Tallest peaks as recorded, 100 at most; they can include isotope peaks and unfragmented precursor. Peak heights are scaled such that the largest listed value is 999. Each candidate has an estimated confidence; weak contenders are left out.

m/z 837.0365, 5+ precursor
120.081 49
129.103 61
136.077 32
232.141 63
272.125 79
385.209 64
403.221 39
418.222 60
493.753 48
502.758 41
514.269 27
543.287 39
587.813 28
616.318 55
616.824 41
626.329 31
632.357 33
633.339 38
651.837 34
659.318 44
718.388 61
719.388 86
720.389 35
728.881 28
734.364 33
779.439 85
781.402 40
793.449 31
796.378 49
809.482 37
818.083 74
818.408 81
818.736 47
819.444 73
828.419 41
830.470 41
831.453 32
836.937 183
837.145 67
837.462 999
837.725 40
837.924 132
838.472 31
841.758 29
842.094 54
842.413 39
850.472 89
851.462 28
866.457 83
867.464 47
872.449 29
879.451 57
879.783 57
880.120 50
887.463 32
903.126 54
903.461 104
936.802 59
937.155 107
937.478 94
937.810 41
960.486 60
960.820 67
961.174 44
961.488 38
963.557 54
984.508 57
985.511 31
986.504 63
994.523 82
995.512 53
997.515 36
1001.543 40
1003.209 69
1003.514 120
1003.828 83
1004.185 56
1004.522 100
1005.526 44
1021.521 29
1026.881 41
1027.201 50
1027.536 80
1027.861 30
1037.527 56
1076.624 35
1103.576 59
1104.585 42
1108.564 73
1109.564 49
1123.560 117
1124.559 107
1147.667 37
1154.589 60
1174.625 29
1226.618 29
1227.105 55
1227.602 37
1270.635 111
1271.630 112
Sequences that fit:
- LLDRFEETVAGAATALAPHHISHYLMEVAGALHSYYAR	secure
Protein: Arginine--tRNA ligase (argS, Q72CN5) | Protein positions: 473-510 | Protein's organism: Nitratidesulfovibrio vulgaris | Measured neutral mass: 4180.146 Da | Stretches of unproven order: L1-E7, P18-H23, Y24-L25, M26-E27, G30-L32, S34-R38
Peak labels:
120.081,immonium F
136.077,immonium Y
403.221,y11^3+
493.753,b8-H2O^2+
502.758,b8^2+
543.287,b9-H2O^2+
587.813,b10^2+
616.318,b11^2+
616.824,b11^2+ isotope
651.837,b12^2+
659.318,y5
728.881,b14-H2O^2+
734.364,y13^2+
796.378,y6
818.083,y21^3+
841.758,y22^3+
842.094,y22^3+ isotope
872.449,y15^2+
879.451,y23^3+
879.783,y23^3+ isotope
880.120,y23^3+ 2nd isotope
903.126,y24^3+
903.461,b7
936.802,y25^3+
960.486,y26^3+
960.820,y26^3+ isotope
986.504,b8-H2O
1037.527,y9
1103.576,b9
1104.585,b9 isotope
1108.564,y10
1109.564,y10 isotope
1174.625,b10
1226.618,y21^2+
Likely co-fragmented peptide: STTLFEQFSTLWGR, 2+, precursor 836.93. Ions: y2 232.141, y3 418.222, y5 632.357, y6 719.388, y7 866.457, y8 994.523, y9 1123.560, y10 1270.635

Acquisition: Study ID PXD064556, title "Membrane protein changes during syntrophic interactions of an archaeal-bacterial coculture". The study's record names Nitratidesulfovibrio vulgaris str. Hildenborough and Methanococcus maripaludis S2. Experimental condition: material: whole cells; medium: CCMA medium, anaerobic, 37 °C; time: stationary phase. The proteins had been digested by trypsin. The measurements used Orbitrap Exploris 480 as the mass spectrometer and HCD for fragmentation.